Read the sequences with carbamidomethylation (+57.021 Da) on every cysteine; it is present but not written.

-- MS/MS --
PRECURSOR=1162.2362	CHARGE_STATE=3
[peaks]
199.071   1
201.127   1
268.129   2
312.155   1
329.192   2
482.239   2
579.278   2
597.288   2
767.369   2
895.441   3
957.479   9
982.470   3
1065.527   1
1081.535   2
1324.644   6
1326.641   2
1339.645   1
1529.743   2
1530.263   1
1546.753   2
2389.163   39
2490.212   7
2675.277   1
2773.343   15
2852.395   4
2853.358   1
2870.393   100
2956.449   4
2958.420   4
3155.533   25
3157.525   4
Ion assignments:
y27: 2870.39
y23: 2389.16
y30: 3155.53
y26: 2773.34
y24: 2490.21
y12: 1324.64
y27-H2O: 2852.40
y8: 895.44
y9: 982.47
y3: 329.19
y29++: 1529.74
y10: 1081.54
PPWT internal: 482.24
b6-H2O: 597.29
b15-H2O: 1546.75
b3-H2O: 312.16
b2-H2O: 199.07
y27-NH3: 2853.36
Match: ESLPTSPPWTPGASRPPSSLDGWVSPGPWEPGR
Probability: 90%
Modified residues: none | Chemical formula: C158H230N42O48 | Precursor error: +0.6 ppm | Intensity explained: 86% | Cleavages seen: 11 of 32 | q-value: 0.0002 | Source protein: Isoform 2 of Synaptopodin (SYNPO, Q8N3V7-2) | Observed mass: 3483.687 Da | Order not fixed by the main ion series: E1-L3, T5-S6, P8-W9, P11-D21, G22-W23, P26-E30, P31-R33

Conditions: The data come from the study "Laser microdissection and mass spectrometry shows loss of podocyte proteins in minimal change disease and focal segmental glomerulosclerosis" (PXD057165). Origin (species): Homo sapiens. Sample details: material: kidney glomeruli (laser-microdissected, FFPE biopsy); clinical group: minimal change disease. Digestion was done with trypsin. The peptides were measured on Q Exactive.